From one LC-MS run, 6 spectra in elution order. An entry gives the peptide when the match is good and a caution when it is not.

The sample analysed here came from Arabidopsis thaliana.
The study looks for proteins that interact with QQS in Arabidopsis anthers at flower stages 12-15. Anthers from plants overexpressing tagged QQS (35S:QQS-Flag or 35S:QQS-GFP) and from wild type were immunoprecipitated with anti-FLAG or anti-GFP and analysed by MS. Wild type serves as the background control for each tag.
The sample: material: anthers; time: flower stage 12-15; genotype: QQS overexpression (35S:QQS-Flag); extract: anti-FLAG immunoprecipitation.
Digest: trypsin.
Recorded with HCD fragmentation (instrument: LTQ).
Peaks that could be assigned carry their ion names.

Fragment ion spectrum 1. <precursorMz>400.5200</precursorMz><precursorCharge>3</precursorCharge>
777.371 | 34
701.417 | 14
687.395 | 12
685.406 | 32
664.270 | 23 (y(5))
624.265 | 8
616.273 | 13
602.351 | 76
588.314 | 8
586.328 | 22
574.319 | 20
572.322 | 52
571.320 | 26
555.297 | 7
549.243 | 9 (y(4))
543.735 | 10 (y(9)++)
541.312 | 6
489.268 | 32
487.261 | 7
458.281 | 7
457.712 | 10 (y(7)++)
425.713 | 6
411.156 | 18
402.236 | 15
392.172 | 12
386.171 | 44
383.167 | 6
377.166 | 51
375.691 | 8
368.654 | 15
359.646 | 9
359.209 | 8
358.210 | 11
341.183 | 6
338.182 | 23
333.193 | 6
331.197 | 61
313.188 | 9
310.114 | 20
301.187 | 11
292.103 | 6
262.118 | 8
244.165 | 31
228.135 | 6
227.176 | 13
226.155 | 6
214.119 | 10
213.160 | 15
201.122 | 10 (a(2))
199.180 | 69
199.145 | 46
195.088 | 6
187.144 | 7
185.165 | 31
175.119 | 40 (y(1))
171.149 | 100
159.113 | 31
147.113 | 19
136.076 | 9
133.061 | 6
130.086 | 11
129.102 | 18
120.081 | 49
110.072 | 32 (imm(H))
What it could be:
- IDGHIDEMNR, 90%
Chemical formula: C48H78N16O18S
Theoretical neutral mass: 1198.5401 Da

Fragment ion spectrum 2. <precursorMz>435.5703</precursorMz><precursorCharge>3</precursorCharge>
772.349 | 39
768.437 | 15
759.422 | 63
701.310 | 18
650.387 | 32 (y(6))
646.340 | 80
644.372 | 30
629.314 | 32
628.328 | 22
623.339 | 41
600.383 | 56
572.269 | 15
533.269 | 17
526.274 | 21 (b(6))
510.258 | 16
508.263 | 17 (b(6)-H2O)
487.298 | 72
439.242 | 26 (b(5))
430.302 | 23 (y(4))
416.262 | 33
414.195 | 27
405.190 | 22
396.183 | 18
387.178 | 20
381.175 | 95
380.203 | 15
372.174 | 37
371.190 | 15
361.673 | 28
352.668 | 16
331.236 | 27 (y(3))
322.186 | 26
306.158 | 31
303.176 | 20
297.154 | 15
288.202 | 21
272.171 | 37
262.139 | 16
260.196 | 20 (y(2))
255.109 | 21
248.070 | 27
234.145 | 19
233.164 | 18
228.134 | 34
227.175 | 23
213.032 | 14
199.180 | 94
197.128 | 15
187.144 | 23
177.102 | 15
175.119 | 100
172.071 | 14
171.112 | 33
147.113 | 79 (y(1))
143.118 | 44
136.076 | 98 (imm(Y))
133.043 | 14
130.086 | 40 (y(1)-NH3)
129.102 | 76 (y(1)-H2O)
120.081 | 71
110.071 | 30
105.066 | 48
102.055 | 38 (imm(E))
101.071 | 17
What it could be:
- RPGAGSEGYVALK, 99%
Chemical formula: C57H93N17O18
Theoretical neutral mass: 1303.6884 Da

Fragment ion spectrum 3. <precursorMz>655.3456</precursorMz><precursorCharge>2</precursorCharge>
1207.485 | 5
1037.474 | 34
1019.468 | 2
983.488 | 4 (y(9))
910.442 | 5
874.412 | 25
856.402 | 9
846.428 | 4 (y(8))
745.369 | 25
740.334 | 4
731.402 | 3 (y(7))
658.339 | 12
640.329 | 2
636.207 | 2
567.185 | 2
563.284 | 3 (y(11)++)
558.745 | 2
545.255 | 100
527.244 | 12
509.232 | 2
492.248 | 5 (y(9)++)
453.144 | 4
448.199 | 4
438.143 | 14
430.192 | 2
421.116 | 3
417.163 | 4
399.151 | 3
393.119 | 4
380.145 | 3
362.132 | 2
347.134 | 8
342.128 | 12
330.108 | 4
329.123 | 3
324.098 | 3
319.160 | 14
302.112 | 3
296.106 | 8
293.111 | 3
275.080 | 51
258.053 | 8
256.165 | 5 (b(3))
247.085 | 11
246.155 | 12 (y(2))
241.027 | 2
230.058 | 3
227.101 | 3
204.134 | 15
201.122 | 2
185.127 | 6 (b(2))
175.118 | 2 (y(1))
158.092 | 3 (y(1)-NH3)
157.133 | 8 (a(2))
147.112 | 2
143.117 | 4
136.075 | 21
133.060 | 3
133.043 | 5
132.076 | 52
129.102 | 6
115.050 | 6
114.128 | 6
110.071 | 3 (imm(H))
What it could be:
- AIAAHDASVIDAR, 90%
Chemical formula: C55H92N18O19
Theoretical neutral mass: 1308.6786 Da
Looks chimeric with: NC(cam)YESLPEDGK [z=2] - y(1) 147.11, y(2) 204.13, b(2) 275.08, y(3) 319.16, b(3) 438.14, y(4) 448.20, y(5) 545.26, b(4) 567.19, y(6) 658.34, y(7) 745.37, y(8) 874.41, y(9) 1037.47

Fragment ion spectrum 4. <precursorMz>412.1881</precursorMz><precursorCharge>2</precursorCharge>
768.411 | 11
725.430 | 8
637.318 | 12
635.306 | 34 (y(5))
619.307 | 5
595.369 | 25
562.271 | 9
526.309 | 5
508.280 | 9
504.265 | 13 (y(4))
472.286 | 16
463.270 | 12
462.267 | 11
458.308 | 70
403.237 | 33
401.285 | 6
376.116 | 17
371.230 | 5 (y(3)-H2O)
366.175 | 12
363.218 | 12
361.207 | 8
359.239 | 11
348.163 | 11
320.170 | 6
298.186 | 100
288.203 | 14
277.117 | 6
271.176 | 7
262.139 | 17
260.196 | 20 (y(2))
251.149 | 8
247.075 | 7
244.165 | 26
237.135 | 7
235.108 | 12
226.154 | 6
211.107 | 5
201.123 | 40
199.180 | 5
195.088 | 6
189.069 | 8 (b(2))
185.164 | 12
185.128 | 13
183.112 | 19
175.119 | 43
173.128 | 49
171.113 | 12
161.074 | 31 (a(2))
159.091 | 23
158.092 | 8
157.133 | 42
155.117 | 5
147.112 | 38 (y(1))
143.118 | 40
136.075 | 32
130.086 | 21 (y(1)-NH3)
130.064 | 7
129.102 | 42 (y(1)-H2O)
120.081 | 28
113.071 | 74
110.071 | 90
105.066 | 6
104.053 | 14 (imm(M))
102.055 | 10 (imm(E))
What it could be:
- GMMDELK, 90%
Chemical formula: C33H58N8O12S2
Theoretical neutral mass: 822.3616 Da

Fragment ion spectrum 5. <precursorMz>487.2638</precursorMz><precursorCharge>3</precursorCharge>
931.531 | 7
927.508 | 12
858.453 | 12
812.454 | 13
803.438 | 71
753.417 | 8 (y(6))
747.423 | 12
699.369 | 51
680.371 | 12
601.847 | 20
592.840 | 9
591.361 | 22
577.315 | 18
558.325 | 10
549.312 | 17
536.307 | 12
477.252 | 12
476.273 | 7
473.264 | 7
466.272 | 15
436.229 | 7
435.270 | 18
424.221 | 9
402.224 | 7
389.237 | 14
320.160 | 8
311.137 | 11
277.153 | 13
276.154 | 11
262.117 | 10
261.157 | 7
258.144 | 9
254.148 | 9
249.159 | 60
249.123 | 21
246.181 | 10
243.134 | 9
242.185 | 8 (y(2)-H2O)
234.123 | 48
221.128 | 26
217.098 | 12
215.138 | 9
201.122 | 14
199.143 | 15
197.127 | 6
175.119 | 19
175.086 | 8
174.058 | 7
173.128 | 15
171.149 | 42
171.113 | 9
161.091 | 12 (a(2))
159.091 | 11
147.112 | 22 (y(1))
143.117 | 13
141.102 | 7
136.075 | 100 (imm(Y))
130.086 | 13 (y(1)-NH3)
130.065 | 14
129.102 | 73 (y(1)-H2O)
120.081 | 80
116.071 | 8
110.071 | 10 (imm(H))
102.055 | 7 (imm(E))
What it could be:
- TSLEYLHELNIK, 60%

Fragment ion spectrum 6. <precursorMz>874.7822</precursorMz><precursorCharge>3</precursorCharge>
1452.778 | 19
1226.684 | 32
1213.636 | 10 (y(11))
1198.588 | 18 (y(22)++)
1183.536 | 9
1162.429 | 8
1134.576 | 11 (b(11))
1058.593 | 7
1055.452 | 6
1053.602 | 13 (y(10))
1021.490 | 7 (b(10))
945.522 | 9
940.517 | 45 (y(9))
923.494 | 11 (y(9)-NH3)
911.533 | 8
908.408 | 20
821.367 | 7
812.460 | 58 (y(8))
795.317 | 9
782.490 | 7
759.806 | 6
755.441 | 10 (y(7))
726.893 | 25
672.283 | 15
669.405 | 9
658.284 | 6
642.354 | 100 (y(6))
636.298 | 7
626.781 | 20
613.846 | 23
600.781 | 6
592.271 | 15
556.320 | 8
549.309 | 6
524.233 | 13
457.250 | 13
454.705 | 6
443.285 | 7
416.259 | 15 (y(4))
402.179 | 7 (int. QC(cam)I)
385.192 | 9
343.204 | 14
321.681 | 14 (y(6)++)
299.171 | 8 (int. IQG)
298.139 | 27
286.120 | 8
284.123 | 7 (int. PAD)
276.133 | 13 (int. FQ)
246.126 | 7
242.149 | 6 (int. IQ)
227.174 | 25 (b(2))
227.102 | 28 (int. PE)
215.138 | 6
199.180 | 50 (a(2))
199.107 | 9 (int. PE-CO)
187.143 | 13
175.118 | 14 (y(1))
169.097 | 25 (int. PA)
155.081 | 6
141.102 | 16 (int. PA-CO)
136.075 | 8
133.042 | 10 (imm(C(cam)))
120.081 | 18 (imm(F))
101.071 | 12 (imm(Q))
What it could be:
- ILPADSEHSAIFQC(cam)IQGLPEGALR, 90%
Chemical formula: C115H184N32O36S
Theoretical neutral mass: 2621.3272 Da